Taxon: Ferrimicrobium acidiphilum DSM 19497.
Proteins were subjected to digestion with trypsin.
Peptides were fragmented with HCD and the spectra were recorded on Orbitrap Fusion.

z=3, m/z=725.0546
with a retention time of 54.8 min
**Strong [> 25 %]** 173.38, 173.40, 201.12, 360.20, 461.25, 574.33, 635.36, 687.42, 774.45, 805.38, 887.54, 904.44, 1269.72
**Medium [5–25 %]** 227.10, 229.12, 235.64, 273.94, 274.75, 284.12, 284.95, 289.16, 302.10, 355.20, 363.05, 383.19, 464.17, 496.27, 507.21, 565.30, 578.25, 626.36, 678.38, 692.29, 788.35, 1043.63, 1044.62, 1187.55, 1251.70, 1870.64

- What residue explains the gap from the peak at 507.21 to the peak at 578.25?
  The gap comes to 71.04. The residue that fits is alanine (A), residue mass 71.04.

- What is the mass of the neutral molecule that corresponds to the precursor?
  2172.142 Da; that is (m/z − 1.00728) times 3.

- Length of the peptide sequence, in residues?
  Residue count: 21.

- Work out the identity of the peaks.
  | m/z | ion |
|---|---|
| 289.16 | y3 +GGR |
| 360.20 | y4 +A |
| 461.25 | y5 +T |
| 574.33 | y6 +L |
| 687.42 | y7 +L |
| 774.45 | y8 +S |
| 887.54 | y9 +L |
| 1043.63 | y11 +GV |
| 1269.72 | y13 +PE |
| 635.36 | y13++ |
| 229.12 | b2 +DL |
| 507.21 | b4 +YD |
| 578.25 | b5 +A |
| 692.29 | b6 +N |
| 805.38 | b7 +L |
| 904.44 | b8 +V |
| 1187.55 | b11 +PEG |
| 1251.70 | y13-H2O |
| 626.36 | y13-H2O++ |
| 788.35 | b7-NH3 |
| 201.12 | a2 |
| 227.10 | int PE |
| 284.12 | int PEG |
| 383.19 | int VPEG |

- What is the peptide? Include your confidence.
  DLYDANLVPEGVLSLLTAGGR
Estimated confidence: near certain, 99%
Next best: none in contention

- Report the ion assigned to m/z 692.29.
  The ion b6 accounts for m/z 692.29: the first 6 residues (DLYDAN), charge 1+.

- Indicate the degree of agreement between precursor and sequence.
  Calc. m/z 725.0548, error -0.3 ppm.

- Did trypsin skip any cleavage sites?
  There are none.

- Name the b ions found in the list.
  b2, b4, b5, b6, b7, b8 and b11.